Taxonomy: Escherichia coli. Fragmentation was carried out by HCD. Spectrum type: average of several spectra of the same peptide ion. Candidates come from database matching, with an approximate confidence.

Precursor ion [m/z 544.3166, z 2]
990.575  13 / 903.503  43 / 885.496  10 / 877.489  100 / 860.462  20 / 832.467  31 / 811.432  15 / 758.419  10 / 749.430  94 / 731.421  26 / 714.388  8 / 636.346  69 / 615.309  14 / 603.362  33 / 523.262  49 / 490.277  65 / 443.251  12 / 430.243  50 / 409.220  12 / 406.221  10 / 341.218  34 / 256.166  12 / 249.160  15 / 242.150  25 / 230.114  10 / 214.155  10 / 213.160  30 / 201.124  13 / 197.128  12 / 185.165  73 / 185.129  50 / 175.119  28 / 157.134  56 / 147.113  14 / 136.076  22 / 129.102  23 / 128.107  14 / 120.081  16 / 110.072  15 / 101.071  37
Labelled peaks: 175.119 y1 +R, 490.277 y4 +PAF, 603.362 y5 +L, 731.421 y6 +Q, 832.467 y7 +T, 903.503 y8 +A, 185.129 b2 +AL, 256.166 b3 +A, 714.388 y6-NH3, 885.496 y8-H2O, 443.251 y8-H2O++, 157.134 a2, 214.155 internal-QL-CO, 230.114 internal-TQ, 242.150 internal-QL, 101.071 imm Q, 120.081 imm F
Best candidate: ALATQLPAFR
How sure: 99%
Modifications: none | Formula: C50H82N14O13 | Theoretical neutral mass: 1086.6186 Da | Share of listed intensity explained: 40% | Backbone bonds with an ion: 6 of 9 | Order taken from the database: A1-L2, P7-F9